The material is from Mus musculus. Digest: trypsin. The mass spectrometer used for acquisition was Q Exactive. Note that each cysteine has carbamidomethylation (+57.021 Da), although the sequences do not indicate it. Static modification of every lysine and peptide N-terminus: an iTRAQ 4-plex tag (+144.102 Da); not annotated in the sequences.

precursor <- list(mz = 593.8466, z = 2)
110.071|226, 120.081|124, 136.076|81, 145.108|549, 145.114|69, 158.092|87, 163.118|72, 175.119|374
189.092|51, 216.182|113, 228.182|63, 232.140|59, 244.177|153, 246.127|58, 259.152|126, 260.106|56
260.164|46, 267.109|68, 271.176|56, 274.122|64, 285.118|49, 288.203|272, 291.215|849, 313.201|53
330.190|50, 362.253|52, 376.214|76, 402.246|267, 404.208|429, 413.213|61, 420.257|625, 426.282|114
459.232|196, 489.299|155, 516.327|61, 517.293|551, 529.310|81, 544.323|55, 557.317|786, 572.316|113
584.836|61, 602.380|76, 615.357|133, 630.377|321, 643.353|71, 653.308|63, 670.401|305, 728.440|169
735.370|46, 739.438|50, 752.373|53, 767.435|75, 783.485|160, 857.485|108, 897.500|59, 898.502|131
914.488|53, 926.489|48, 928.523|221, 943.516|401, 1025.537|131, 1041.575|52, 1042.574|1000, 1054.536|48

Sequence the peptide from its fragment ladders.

Precursor m/z 593.8466 at 2+ works out to 1185.679 Da neutral mass.

With water plus a proton (19.018) as the starting point, the y ladder from the C-terminus reads:
y1 291.215: +272.197 = K(+144.10)
y2 420.257: +129.042 = E
y3 557.317: +137.060 = H
y4 670.401: +113.084 = L/I
y5 783.485: +113.084 = L/I
y6 943.516: +160.031 = C(+57.02)
Between the last y ion and the whole peptide (MH+): 243.17 = V with the terminal +144.10

b ions: N-terminus first, starting mass one proton (1.007):
b1 244.177: +243.170 = V with the terminal +144.10
b2 404.208: +160.031 = C(+57.02)
b3 517.293: +113.085 = L/I
b4 630.377: +113.084 = L/I
b5 767.435: +137.058 = H
From the last b ion to the whole peptide (MH+, less water): 401.24 = a gap (could be E + K(+144.10), in either order)

For the matched peptide, VCLLHEK, the calculated mass is 1185.678 Da. Caveat: nothing in these steps tells L from I.

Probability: 99%
Peak annotations:
291.22 → y1
557.32 → y3
420.26 → y2
517.29 → b3
145.11 → intact tag
404.21 → b2
943.52 → y6
630.38 → b4
670.40 → y4
402.25 → y2-18
110.07 → Imm-H
783.49 → y5
489.30 → a3
244.18 → b1
216.18 → a1
602.38 → a4
376.21 → a2
767.44 → b5
267.11 → int HE
274.12 → int CL
584.84 → precursor-18^2
246.13 → int CL-28
739.44 → a5
926.49 → y6-17